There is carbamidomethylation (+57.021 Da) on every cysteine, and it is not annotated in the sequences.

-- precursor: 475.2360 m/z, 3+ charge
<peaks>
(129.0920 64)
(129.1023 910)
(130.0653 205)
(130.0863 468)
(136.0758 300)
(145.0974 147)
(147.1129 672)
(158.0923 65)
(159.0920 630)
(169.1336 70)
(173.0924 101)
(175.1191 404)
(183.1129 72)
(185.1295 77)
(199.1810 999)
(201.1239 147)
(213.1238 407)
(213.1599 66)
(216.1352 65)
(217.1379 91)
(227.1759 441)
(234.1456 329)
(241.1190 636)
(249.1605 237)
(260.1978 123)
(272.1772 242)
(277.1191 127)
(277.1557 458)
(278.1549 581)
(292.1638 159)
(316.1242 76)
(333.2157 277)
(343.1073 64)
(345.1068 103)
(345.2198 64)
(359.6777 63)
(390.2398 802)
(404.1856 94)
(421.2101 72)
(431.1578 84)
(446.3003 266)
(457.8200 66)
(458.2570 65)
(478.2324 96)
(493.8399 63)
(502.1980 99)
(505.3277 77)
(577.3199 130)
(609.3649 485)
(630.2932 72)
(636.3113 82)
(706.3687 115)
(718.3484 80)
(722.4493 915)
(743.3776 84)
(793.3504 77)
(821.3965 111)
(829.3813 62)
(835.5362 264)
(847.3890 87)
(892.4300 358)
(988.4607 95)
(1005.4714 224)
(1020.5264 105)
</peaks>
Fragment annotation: 129.10 -> y1-H2O | 147.11 -> y1 | 241.12 -> b2 | 159.09 -> immonium W | 278.15 -> y2 | 130.09 -> y1-NH3 | 213.12 -> a2 | 892.43 -> y7 | 136.08 -> immonium Y | 577.32 -> y4 | 706.37 -> y5 | 821.40 -> y6 | 1020.53 -> y8 | 502.20 -> int. ADEW | 478.23 -> int. DYKA | 404.19 -> b3 | 847.39 -> b7 | 431.16 -> int. DEW | 718.35 -> b6 | 630.29 -> b10-H2O^2 | 359.68 -> b6^2 | 829.38 -> b7-H2O
Top hit: [Delta:H(2)C(2)]-VDYKADEWLMK
Match probability: 85%
Runners-up: other, 15%
PTMs: an acetaldehyde adduct on the N-terminus
Calculated mass: 1422.6853 Da
Share of listed intensity explained: 41%
Backbone bonds with an ion: 8 of 10
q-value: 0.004
Order not shown by the fragments: V1-D2, W8-L9

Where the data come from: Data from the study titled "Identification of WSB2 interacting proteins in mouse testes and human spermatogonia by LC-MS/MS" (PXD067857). Species listed for the study: Homo sapiens and Mus musculus. The sample: material: testis lysate; treatment: anti-WSB2 pull-down. Digestion protease: trypsin. The spectra were recorded on Orbitrap Fusion Lumos. Multiply charged fragments may be listed at their singly charged m/z, since the data were charge-deconvoluted.